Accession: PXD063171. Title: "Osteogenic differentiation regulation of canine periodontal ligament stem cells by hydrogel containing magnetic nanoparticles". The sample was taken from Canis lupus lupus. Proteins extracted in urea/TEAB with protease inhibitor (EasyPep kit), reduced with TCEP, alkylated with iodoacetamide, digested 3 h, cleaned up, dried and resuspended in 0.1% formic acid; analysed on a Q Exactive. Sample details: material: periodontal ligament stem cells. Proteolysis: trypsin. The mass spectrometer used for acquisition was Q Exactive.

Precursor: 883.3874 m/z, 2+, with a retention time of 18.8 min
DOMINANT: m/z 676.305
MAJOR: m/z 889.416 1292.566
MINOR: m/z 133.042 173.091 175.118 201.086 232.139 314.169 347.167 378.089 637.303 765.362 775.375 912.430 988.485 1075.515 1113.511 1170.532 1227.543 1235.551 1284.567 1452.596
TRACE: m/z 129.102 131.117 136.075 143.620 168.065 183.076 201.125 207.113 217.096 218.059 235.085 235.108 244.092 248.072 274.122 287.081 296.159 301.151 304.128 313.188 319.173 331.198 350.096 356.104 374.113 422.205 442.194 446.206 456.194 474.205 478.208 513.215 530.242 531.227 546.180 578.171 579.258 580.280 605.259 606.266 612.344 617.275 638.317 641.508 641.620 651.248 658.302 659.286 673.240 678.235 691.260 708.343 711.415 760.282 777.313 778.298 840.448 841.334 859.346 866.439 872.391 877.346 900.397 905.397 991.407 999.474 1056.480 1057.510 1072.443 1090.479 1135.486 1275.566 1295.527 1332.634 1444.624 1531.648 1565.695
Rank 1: EALC[Carbamidomethyl]GC[Carbamidomethyl]SVNVPTMDGR, 99%
Modified residues: carbamidomethylation on C4 and carbamidomethylation on C6
Calculated monoisotopic mass: 1764.7593 Da
Share of listed intensity explained: 70%
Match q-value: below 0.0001
Organism: Canis lupus
Stretches of unproven order: E1-A2
What each peak is: 133.04 is C(cam) immonium, 173.09 is a2, 175.12 is y1, 183.08 is b2-H2O, 201.09 is b2, 218.06 is int C[Carbamidomethyl]G, 232.14 is y2, 248.07 is int C[Carbamidomethyl]S, 274.12 is int LC[Carbamidomethyl], 296.16 is b3-H2O, 301.15 is int SVN, 313.19 is int VNV, 314.17 is b3, 347.17 is y3, 378.09 is int C[Carbamidomethyl]GC[Carbamidomethyl], 446.21 is a4, 456.19 is b4-H2O, 474.21 is b4, 478.21 is y4, 513.22 is b5-H2O, 531.23 is b5, 579.26 is y5, 658.30 is y6-H2O, 659.29 is y6-NH3, 673.24 is b6-H2O, 676.31 is y6, 691.26 is b6, 760.28 is b7-H2O, 775.38 is y7, 778.30 is b7, 859.35 is b8-H2O, 872.39 is y8-NH3, 877.35 is b8, 889.42 is y8, 988.49 is y9, 991.41 is b9, 1057.51 is y10-H2O, 1072.44 is b10-H2O, 1075.52 is y10, 1090.48 is b10, 1235.55 is y11, 1275.57 is y12-NH3, 1292.57 is y12, 1452.60 is y13, 1565.70 is y14